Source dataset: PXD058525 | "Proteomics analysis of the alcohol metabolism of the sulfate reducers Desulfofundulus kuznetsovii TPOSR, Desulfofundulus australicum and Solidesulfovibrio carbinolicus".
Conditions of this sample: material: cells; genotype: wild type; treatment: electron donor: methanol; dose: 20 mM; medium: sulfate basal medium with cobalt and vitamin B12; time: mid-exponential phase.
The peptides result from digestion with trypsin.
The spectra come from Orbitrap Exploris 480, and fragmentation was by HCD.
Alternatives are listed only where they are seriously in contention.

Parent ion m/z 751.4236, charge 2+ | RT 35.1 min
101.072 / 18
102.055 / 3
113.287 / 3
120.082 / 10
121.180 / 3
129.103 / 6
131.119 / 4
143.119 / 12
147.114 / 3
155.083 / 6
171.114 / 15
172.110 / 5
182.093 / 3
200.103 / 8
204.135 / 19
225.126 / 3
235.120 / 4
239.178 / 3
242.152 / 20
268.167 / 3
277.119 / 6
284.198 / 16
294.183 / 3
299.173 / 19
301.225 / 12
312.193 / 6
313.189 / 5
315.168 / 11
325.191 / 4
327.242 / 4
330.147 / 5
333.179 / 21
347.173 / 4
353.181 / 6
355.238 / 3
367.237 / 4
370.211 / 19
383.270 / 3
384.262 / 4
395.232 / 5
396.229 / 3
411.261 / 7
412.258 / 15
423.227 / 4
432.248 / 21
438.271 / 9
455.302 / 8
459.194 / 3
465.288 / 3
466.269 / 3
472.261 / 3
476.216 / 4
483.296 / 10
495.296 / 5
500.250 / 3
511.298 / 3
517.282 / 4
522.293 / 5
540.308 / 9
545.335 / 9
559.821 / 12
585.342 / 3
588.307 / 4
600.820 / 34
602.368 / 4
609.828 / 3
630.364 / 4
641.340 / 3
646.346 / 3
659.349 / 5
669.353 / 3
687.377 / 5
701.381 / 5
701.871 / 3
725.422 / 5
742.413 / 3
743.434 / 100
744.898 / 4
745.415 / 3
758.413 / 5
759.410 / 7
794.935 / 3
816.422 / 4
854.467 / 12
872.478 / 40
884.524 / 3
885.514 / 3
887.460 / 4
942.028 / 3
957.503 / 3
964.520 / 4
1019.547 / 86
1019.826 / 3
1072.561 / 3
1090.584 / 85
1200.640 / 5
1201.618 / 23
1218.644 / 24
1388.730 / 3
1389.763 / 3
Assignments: 147.114 = y(1), 204.135 = y(2), 333.179 = y(3), 432.248 = y(4), 545.335 = y(5), 743.434 = y(7), 872.478 = y(8), 1019.547 = y(9), 1090.584 = y(10), 1218.644 = y(11), 609.828 = y(11)^2, 171.114 = b(2), 284.198 = b(3), 412.258 = b(4), 483.296 = b(5), 630.364 = b(6), 759.410 = b(7), 957.503 = b(9), 129.103 = y(1)-H2O, 315.168 = y(3)-H2O, 725.422 = y(7)-H2O, 854.467 = y(8)-H2O, 1200.640 = y(11)-H2O, 1201.618 = y(11)-NH3, 600.820 = y(11)-H2O^2, 395.232 = b(4)-NH3, 465.288 = b(5)-H2O, 466.269 = b(5)-NH3, 143.119 = a(2), 384.262 = a(4), 455.302 = a(5), 602.368 = a(6), 742.413 = precursor-H2O^2, 172.110 = internal QA-CO, 200.103 = internal QA, 242.152 = internal IQ, 277.119 = internal FE, 294.183 = internal PTL-H2O, 299.173 = internal GIQ, 312.193 = internal PTL, 313.189 = internal IQA, 347.173 = internal QAF, 370.211 = internal GIQA, 411.261 = internal PTLV, 476.216 = internal QAFE, 540.308 = internal PTLVE, 101.072 = Q immonium, 102.055 = E immonium, 120.082 = F immonium
Top candidate: LGIQAFEPTLVEGK (almost certain, 99%)
Modified residues: none | Calculated monoisotopic mass: 1500.8188 Da | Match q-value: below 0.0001 | Measured neutral mass: 1500.833 Da
Likely interfering peptide: AVPGIQVVSPADPHELASVLPR, charge 3, m/z 751.43; its peaks: 268.167 = b(3), 325.191 = b(4), 438.271 = b(5), 884.524 = y(8)